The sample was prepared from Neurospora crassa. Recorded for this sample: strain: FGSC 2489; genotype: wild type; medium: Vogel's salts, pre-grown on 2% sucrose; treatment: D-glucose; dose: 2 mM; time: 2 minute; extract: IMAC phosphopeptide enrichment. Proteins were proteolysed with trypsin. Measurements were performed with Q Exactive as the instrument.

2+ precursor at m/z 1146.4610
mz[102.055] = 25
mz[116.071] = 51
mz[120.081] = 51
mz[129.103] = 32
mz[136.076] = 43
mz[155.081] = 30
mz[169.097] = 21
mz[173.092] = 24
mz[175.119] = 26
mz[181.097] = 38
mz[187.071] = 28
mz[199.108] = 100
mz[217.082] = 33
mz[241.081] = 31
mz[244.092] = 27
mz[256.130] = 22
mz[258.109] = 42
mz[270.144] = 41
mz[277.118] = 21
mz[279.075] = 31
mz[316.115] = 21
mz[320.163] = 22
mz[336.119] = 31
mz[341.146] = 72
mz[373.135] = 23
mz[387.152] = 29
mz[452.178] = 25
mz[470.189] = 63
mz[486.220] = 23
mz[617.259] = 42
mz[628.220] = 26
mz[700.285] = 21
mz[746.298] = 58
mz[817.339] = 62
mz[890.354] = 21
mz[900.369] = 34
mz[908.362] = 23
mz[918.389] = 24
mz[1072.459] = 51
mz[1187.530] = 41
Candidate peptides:
1) SEGEADGYVVPGGEEFEATAT(+79.97)P | 0.90
Modifications: phosphorylation on T21; Formula: C95H139N22O42P; Calculated monoisotopic mass: 2290.9155 Da; Precursor mass error: -3.5 ppm; Share of listed intensity explained: 60%; Bond coverage: 3 of 21; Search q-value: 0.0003; Precursor neutral mass: 2290.907 Da
Fragment assignments: 102.06 immonium E; 116.07 y1; 120.08 immonium F; 136.08 immonium Y; 199.11 y2-H3PO4; 217.08 b2; 244.09 int ADG; 258.11 int GEA; 270.14 y3-H3PO4; 279.08 y2-H2O; 316.12 int EGE; 320.16 int GYV; 336.12 int DGY; 341.15 int PGGE; 373.14 int GEAD; 387.15 int EGEA; 470.19 int PGGEE; 617.26 int PGGEEF; 628.22 b7-H2O; 890.35 b9-H2O; 908.36 b9; 1187.53 y12-H3PO4